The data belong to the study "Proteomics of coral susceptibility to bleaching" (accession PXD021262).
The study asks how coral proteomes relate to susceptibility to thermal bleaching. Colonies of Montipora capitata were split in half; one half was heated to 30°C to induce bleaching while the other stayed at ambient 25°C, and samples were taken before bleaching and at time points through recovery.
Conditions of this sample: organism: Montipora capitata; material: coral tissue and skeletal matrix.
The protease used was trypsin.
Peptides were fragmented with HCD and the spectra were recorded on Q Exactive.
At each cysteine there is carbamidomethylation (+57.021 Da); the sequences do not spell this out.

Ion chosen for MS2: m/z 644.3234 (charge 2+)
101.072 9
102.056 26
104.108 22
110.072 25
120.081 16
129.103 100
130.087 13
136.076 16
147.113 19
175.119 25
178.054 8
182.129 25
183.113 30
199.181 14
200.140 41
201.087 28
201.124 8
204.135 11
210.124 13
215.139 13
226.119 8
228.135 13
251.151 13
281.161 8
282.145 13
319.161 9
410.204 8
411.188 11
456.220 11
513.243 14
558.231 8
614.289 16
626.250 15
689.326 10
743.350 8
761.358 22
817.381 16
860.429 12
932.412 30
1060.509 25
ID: QVAEVFTGHDGK, very high, 99%
Molecular formula: C56H86N16O19 | Share of listed intensity explained: 64% | Backbone bonds with an ion: 9 of 11 | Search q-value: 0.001 | Precursor neutral mass: 1286.632 Da | Cleavage: one end was not made by the enzyme
Fragment matches:
101.072: a1
102.056: E immonium
110.072: H immonium
120.081: F immonium
129.103: y1-H2O
130.087: y1-NH3
147.113: y1
200.140: a2
201.087: internal AE
204.135: y2
210.124: b2-H2O
228.135: b2
281.161: b3-H2O
282.145: b3-NH3
319.161: y3
410.204: b4-H2O
411.188: b4-NH3
456.220: y4
513.243: y5
614.289: y6
743.350: y7-H2O
761.358: y7
860.429: y8
1060.509: y10